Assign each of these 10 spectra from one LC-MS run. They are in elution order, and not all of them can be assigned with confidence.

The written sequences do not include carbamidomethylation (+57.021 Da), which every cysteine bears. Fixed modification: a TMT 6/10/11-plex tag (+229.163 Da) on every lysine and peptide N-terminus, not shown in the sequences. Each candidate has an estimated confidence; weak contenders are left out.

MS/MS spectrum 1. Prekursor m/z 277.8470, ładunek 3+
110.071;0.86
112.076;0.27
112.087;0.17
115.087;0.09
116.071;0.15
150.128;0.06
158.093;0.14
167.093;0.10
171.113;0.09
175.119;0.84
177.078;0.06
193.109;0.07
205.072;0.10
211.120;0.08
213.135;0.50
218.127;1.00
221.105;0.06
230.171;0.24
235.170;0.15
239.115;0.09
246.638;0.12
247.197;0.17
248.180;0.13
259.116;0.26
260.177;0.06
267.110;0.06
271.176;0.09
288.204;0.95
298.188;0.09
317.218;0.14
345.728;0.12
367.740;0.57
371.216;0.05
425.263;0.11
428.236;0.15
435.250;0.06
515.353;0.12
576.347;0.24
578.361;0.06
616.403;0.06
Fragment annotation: none
Proposed sequence: unknown

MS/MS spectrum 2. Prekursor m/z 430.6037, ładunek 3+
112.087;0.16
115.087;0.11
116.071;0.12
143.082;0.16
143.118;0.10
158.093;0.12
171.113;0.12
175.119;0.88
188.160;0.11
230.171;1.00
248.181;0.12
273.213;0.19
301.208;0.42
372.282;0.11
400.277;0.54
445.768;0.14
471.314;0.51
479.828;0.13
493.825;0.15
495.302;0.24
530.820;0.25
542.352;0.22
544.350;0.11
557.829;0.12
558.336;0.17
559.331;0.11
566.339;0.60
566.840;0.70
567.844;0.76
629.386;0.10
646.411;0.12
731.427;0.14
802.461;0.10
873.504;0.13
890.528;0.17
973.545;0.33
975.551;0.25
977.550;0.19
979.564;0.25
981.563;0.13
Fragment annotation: 175.12 y1 +R, 890.53 y6, 445.77 y6++, 495.30 y7++ +V, 301.21 b1 +A, 400.28 b2 +V, 471.31 b3 +A, 542.35 b4 +A, 629.39 b5 +S, 493.83 b6++ +K, 158.09 y1-NH3, 731.43 y4-NH3, 802.46 y5-NH3, 873.50 y6-NH3, 273.21 a1, 372.28 a2, 115.09 AA-CO internal, 143.08 AA internal, 143.12 VA-CO internal, 171.11 VA internal, 112.09 Imm-R-NH3, 230.17 whole tag
Proposed sequence: AVAASKER
Chance of being right: 99%
Molecular formula: C50[13C]8H102N14[15N]2O16
Calculated monoisotopic mass: 1288.7869 Da
Cleavages seen: 7 of 7

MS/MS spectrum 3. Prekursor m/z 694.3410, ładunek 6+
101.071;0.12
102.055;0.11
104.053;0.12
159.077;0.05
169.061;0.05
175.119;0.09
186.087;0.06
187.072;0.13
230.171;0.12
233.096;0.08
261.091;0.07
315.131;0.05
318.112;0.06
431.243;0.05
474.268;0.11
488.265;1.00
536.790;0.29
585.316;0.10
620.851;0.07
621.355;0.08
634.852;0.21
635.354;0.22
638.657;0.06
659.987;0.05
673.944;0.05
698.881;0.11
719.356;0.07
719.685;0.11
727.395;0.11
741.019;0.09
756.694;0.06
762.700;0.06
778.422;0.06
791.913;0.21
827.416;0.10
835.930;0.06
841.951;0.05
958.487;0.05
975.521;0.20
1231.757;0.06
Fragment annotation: 175.12 y1 +R, 431.24 b5++, 975.52 b6 +N, 488.27 b6++, 536.79 b7++ +P, 585.32 b8++ +P, 634.85 b9++ +V, 698.88 b10++ +Q, 727.40 b11++ +G, 791.91 b12++ +E, 958.49 b6-NH3, 159.08 GE-CO internal, 169.06 GE-H2O internal, 186.09 QG internal, 187.07 GE internal, 233.10 ME-CO internal, 261.09 ME internal, 315.13 QGE internal, 318.11 MEG internal, 101.07 Imm-Q, 102.06 Imm-E, 104.05 Imm-M, 230.17 whole tag, 635.35 b9++ 13C
Proposed sequence: RPQYSNPPVQGEVMEGADNQGAGEQGRPVRQNM(+15.99)YR
Chance of being right: 50%
Not ruled out: RPQYSNPPVQGEVM(+15.99)EGADNQGAGEQGRPVRQNMYR (prob. 35%)

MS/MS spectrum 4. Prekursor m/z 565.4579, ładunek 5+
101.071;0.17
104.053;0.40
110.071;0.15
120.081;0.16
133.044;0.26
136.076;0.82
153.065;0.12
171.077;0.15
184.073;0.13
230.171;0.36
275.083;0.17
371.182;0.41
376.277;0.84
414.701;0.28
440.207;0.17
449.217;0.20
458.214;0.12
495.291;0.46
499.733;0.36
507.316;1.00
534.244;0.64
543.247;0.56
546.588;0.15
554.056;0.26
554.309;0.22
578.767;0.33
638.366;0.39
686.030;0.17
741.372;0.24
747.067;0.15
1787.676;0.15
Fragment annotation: 376.28 y1 +K, 507.32 y2 +M, 638.37 y3 +M, 495.29 b2 +QH, 371.18 b4++ +MD, 414.70 b5++ +S, 458.21 b6++ +S, 499.73 b7-H2O++, 543.25 b8-H2O++, 578.77 b9-H2O++, 275.08 CN internal, 101.07 Imm-Q, 104.05 Imm-M, 110.07 Imm-H, 133.04 Imm-C(cam), 136.08 Imm-Y, 230.17 whole tag
Proposed sequence: QHMDSSTSAASSSNYCNQMMK
Chance of being right: 90%
Molecular formula: C107[13C]8H185N31[15N]2O41S4
Calculated monoisotopic mass: 2822.2498 Da
Cleavages seen: 7 of 20

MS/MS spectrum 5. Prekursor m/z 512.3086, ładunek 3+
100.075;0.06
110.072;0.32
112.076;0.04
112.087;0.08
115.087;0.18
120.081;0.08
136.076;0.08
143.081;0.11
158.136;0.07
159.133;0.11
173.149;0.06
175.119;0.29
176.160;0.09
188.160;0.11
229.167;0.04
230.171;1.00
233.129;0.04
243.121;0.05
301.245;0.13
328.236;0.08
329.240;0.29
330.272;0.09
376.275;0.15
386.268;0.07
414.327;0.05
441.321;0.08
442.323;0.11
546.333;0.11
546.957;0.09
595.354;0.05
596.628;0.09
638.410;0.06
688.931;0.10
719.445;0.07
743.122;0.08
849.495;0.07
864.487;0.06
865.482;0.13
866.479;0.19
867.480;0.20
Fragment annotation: none
Proposed sequence: no confident match

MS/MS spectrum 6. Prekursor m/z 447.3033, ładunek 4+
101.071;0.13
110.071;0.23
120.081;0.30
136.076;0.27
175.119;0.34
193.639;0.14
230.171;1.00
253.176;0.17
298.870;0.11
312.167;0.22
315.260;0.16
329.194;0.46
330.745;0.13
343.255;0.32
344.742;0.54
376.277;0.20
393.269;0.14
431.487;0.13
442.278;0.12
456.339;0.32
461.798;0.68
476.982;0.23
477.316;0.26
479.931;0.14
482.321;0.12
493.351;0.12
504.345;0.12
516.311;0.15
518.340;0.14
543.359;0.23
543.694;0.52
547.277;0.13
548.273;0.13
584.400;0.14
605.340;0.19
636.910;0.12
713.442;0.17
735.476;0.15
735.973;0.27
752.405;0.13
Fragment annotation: 376.28 y1 +K, 343.26 b1 +L, 456.34 b2 +L, 584.40 b3 +Q, 713.44 b4 +E, 493.35 y4-NH3++, 315.26 a1, 101.07 Imm-Q, 230.17 whole tag
Proposed sequence: LLQEALKRK
Chance of being right: 80%
Not ruled out: none of these (prob. 20%)

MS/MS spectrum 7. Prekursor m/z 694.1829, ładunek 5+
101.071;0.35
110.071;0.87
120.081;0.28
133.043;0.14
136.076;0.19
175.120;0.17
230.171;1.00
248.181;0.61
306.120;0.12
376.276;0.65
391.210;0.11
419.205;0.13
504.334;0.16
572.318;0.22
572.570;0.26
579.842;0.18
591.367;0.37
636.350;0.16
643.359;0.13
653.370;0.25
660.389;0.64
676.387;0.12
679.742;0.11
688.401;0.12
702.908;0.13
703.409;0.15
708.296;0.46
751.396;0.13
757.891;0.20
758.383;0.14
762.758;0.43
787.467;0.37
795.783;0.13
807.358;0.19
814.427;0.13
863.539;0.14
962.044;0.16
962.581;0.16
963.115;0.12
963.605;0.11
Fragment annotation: none
Proposed sequence: no confident match

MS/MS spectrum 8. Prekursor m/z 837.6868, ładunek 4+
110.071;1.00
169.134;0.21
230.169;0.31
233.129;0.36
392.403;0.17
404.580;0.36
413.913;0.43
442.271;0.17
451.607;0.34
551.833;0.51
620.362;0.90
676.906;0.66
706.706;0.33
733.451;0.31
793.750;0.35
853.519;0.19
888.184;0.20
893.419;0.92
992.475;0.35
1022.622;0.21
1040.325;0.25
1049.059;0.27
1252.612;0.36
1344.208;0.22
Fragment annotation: none
Proposed sequence: none found

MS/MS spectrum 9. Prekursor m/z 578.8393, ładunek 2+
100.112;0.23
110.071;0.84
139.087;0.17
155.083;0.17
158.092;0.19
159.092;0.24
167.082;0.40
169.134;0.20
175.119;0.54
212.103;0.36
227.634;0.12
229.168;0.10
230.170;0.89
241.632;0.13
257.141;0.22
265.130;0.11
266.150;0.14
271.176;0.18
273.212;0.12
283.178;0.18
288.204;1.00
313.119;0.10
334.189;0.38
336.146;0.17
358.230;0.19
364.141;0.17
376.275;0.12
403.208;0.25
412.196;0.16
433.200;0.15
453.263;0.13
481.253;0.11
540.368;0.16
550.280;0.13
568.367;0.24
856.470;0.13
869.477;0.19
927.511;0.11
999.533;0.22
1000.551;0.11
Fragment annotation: 175.12 y1 +R, 288.20 y2 +L, 856.47 y7, 358.23 b2 +AG, 568.37 b4 +PI, 869.48 b6 +WD, 158.09 y1-NH3, 271.18 y2-NH3, 273.21 a1, 540.37 a4, 159.09 Imm-W, 230.17 whole tag
Proposed sequence: AGPIWDLR
Chance of being right: 85%
Not ruled out: none of these (prob. 15%)
Molecular formula: C51[13C]4H86N13[15N]O13
Calculated monoisotopic mass: 1155.6603 Da
Cleavages seen: 5 of 7

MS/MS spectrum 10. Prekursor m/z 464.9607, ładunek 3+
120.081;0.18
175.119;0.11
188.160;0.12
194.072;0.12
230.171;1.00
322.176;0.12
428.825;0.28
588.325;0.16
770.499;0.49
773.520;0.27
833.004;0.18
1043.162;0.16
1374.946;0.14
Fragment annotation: none
Proposed sequence: no confident match

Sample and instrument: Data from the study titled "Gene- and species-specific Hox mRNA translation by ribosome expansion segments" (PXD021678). organism=Mus musculus. The study asks how a stem-loop in the 5' UTR of mouse Hoxa9 mRNA recruits ribosomes through rRNA expansion segment ES9S. RNA-protein complexes were pulled down with 4xS1m-aptamer fusion RNAs (Hoxa9 elements P3 and P4 in C3H/10T1/2 cell lysate; Hoxa9 IRES180 and an unrelated viral IRES in E11.5 embryo lysate) against an aptamer-only control, and quantified by TMT 6plex. Sample conditions: strain: C3H/10T1/2; material: cell lysate; extract: 4xS1m aptamer RNA pulldown, RNase A eluate. Digestion enzyme: trypsin. Measured on LTQ Orbitrap Elite (HCD).